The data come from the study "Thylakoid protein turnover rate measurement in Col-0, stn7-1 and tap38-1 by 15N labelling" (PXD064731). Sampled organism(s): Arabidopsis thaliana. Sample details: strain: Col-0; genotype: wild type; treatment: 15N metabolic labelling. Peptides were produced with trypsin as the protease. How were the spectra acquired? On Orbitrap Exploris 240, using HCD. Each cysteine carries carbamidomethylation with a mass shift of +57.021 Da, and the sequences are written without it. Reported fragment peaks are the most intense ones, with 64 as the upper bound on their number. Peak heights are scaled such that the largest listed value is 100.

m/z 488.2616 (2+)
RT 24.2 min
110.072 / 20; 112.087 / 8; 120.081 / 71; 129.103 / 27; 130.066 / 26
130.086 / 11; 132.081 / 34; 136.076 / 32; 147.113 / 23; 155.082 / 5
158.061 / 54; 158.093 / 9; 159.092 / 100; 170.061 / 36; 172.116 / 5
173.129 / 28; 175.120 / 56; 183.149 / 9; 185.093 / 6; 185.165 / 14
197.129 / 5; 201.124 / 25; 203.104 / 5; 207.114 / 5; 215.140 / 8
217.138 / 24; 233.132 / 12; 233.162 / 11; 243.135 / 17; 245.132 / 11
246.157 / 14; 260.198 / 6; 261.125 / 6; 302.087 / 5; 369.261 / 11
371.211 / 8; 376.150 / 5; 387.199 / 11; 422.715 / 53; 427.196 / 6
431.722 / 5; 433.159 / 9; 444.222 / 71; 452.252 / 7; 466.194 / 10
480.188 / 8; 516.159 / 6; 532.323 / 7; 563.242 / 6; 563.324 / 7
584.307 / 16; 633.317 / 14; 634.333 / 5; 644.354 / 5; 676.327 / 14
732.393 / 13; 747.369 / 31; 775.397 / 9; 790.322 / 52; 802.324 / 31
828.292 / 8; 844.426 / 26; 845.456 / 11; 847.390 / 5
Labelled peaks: y1 +R = 175.120 | y2 +A = 246.157 | y5 +SDD = 563.242 | y6 +I = 676.327 | y7 +V = 775.397 | b2 +SL = 201.124 | y1-NH3 = 158.093 | a2 = 173.129 | imm(R-NH3) = 112.087
Peptide matches:
#1 SLVISDDAR [80%]